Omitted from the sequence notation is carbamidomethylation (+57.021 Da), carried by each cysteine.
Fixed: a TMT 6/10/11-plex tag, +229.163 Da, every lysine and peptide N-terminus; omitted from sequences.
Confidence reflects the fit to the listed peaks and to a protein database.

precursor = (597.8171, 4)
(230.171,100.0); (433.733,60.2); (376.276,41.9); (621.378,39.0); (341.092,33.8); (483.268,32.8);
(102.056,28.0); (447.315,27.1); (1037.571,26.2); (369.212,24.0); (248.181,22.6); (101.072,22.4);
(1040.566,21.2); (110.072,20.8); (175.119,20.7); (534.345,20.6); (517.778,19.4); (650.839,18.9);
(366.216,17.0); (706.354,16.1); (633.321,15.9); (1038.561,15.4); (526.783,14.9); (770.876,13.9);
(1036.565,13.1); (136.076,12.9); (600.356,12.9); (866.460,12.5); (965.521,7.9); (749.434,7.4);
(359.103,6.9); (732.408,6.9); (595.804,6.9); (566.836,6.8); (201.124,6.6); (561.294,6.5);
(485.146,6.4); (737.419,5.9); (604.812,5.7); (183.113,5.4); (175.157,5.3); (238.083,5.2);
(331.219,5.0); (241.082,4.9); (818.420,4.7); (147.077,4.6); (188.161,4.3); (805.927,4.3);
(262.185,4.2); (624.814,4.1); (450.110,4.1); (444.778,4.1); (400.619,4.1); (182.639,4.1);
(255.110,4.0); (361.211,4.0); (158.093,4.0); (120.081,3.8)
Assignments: 376.276 y1 +K, 447.315 y2 +A, 534.345 y3 +S, 621.378 y4 +S, 749.434 y5 +Q, 600.356 b3 +QIE, 737.419 b4 +H, 369.212 b4++, 866.460 b5 +E, 433.733 b5++, 965.521 b6 +V, 483.268 b6++, 526.783 b7++ +S, 706.354 b11++, 770.876 b12++ +E, 732.408 y5-NH3, 366.216 y5-H2O++, 517.778 b7-H2O++, 561.294 b8-H2O++, 604.812 b9-H2O++, 633.321 b10-H2O++, 101.072 imm Q, 102.056 imm E, 110.072 imm H, 230.171 whole tag
Best candidate: QIEHEVSSSGQEVQSSAK (confident, 99%)
Chemical formula: C94[13C]8H168N26[15N]2O37
Mass error: +2.5 ppm
Intensity explained: 66%
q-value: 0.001
Species: Homo sapiens
Observed mass: 2387.239 Da
Termini: one end was not made by the enzyme

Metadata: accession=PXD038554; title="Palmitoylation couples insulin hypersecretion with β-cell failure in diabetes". Species of origin: Mus musculus. Sample conditions: material: pancreatic islets; extract: acyl-RAC palmitoylated protein enrichment. Proteins were digested with trypsin. MS/MS acquired on Q Exactive HF.